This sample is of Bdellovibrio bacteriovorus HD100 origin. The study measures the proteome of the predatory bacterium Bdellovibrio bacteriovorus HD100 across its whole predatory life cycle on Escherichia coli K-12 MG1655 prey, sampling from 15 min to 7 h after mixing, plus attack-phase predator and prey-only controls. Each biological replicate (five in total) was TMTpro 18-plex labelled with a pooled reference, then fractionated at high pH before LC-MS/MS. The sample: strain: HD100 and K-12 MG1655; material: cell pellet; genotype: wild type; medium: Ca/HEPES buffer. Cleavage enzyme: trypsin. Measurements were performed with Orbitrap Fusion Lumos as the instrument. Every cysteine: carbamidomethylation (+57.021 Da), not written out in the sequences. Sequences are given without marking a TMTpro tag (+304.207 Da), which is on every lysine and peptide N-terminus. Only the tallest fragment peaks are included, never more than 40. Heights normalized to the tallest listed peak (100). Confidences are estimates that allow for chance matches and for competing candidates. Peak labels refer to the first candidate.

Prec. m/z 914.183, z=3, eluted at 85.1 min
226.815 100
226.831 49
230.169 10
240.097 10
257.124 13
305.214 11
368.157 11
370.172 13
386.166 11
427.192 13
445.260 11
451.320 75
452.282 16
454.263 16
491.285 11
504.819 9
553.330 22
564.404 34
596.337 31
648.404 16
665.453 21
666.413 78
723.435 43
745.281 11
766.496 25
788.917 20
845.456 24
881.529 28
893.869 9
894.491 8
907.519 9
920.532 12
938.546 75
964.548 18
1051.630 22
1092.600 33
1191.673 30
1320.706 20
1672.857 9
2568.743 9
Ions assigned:
m/z 451.320: y1
m/z 564.404: y2
m/z 665.453: y3
m/z 766.496: y4
m/z 881.529: y5
m/z 938.546: y6
m/z 1051.630: y7
m/z 452.282: b1
m/z 553.330: b2
m/z 666.413: b3
m/z 723.435: b4
m/z 907.519: b6
m/z 964.548: b7
m/z 1092.600: b8
m/z 1191.673: b9
m/z 1320.706: b10
m/z 920.532: y6-H2O
m/z 648.404: b3-H2O
m/z 257.124: int(QQ)
m/z 368.157: int(EQQ-H2O)
m/z 370.172: int(PSGQ)
m/z 386.166: int(EQQ)
m/z 305.214: cleaved tag
Match: FTIGPSGQVEQQLIGDTTLK (confidence 99%)
Formula: C110[13C]14H204N26[15N]4O38; Explained intensity: 65%; Protein: AgmX/PglI C-terminal domain-containing protein (Bd1476, Q6MMZ3); Measured neutral mass: 2739.527 Da; Stretches of unproven order: P5-S6, Q11-L13